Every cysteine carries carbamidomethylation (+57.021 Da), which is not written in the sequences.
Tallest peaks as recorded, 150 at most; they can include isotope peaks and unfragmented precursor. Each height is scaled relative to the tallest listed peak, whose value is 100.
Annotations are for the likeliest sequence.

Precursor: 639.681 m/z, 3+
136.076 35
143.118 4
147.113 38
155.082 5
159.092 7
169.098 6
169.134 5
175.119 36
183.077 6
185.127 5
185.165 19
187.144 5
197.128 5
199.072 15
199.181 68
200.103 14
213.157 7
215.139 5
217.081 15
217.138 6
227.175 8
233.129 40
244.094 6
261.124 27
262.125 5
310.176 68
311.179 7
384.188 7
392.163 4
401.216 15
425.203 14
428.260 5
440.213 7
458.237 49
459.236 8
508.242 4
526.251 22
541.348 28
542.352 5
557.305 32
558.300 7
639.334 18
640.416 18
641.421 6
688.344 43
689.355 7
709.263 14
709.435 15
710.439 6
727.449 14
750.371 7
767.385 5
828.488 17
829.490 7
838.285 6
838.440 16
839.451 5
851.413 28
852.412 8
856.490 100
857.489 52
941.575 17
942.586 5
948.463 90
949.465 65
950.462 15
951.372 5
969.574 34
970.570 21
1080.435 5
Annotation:
175.119 y1
401.216 y3
458.237 y4
557.305 y5
688.344 y6
851.413 y7
948.463 y8
428.260 b4
541.348 b5
727.449 b7
856.490 b8
969.574 b9
384.188 y3-NH3
709.435 b7-H2O
941.575 a9
155.082 internal-GP
199.072 internal-SE-H2O
199.181 internal-II-CO
217.081 internal-SE
227.175 internal-II
233.129 internal-PY-CO
261.124 internal-PY
392.163 internal-PYM
136.076 immonium Y
262.125 internal-PY 13C
459.236 y4 13C
542.352 b5 13C
710.439 b7-H2O 13C
852.412 y7 13C
857.489 b8 13C
942.586 a9 13C
949.465 y8 13C
950.462 y8 13C2
970.570 b9 13C
Peptide candidates: {"RTGIIVSELPYMVGPER": "99%"}
Mods: none | Formula: C85H141N23O25S | Calculated mass: 1916.0190 Da | Intensity explained: 70% | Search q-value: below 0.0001 | Residues whose order the peaks leave open: R1-I4, V6-S7, P15-E16

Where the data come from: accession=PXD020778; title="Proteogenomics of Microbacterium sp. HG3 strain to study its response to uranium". Organism: Microbacterium sp. Proteolysis was carried out with trypsin. Measurements were performed with Q Exactive HF as the instrument.